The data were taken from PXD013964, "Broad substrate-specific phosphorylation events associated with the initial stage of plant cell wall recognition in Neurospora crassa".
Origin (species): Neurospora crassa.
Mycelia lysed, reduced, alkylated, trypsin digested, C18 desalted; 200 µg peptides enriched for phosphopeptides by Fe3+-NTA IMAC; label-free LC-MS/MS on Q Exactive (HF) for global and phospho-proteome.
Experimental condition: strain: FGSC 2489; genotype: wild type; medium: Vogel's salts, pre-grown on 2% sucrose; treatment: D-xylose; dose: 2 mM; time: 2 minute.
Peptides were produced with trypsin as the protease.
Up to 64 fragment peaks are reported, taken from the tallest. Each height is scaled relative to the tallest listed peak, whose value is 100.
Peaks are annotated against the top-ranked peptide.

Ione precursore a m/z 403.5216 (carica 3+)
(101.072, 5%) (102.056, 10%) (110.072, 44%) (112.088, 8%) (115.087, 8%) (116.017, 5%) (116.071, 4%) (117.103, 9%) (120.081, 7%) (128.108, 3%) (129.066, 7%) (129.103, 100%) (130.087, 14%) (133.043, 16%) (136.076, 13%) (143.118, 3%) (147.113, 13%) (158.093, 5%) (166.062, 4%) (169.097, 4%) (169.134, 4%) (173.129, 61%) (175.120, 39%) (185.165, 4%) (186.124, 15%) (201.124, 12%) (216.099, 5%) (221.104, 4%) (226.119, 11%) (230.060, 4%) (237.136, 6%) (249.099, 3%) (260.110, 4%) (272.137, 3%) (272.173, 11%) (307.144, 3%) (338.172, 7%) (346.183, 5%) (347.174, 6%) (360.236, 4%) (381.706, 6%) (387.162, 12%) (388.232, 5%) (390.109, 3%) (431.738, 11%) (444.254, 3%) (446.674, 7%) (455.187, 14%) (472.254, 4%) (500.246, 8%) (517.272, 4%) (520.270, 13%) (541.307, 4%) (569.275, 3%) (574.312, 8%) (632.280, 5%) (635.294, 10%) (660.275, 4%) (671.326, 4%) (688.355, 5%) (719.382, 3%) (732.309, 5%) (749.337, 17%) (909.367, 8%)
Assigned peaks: 112.088: imm R-NH3, 133.043: imm C(cam), 158.093: y1-NH3, 173.129: a2, 175.120: y1, 201.124: b2, 360.236: y3, 390.109: int. C(cam)ND, 446.674: y7-NH3 2+, 455.187: y7 2+, 520.270: y4, 635.294: y5, 732.309: y6-NH3, 749.337: y6, 909.367: y7
Interpretation: SLVC(cam)NDC(cam)GKR
How sure: 99%
Next best: none
Modified residues: carbamidomethylation on C4 and carbamidomethylation on C7
Molecular formula: C46H81N17O17S2